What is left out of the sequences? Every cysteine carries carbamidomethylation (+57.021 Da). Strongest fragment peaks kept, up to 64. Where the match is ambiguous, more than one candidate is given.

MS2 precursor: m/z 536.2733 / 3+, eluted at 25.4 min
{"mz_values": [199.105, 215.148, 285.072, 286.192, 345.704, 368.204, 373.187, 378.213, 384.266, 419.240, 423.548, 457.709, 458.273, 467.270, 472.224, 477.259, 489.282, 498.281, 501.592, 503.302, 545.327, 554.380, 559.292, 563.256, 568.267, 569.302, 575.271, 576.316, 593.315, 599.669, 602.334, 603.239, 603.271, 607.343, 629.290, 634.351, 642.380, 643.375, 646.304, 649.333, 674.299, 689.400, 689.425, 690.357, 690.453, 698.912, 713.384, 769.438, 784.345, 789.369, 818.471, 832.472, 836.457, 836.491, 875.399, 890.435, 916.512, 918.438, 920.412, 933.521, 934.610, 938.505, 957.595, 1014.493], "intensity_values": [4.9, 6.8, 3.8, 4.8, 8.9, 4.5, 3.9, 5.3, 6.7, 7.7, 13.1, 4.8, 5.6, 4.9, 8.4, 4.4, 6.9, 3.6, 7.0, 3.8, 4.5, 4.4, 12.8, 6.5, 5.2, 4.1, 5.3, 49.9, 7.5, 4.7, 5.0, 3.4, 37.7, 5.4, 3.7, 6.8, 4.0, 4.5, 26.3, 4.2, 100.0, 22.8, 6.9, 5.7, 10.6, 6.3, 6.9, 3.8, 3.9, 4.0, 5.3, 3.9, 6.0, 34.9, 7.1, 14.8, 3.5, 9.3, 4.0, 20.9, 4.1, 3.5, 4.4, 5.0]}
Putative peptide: REEGMAPFISGEKR
ID confidence: highly likely
Mods: none | Elemental formula: C68H111N21O22S | Theoretical neutral mass: 1605.7933 Da | Mass error: +2.9 ppm | Explained intensity: 43% | Bond coverage: 5 of 13 | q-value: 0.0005 | Order not fixed by the main ion series: R1-G4, M5-A6, P7-F8, G11-R14
What each peak is: 286.192 = y2-NH3; 467.270 = y8^2+; 472.224 = b4; 489.282 = y4; 559.292 = y5-NH3; 576.316 = y5; 646.304 = a6; 674.299 = b6; 689.400 = y6; 818.471 = y7-H2O; 933.521 = y8; 1014.493 = b9-NH3

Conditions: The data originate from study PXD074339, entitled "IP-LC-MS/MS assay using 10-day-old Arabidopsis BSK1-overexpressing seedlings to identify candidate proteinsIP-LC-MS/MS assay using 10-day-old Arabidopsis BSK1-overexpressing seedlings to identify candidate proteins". The sample was taken from Arabidopsis thaliana. The sample: material: seedlings; time: 10 days; extract: anti-GFP immunoprecipitation. Proteins were proteolysed with trypsin. Run on timsTOF Pro, fragmented with CID.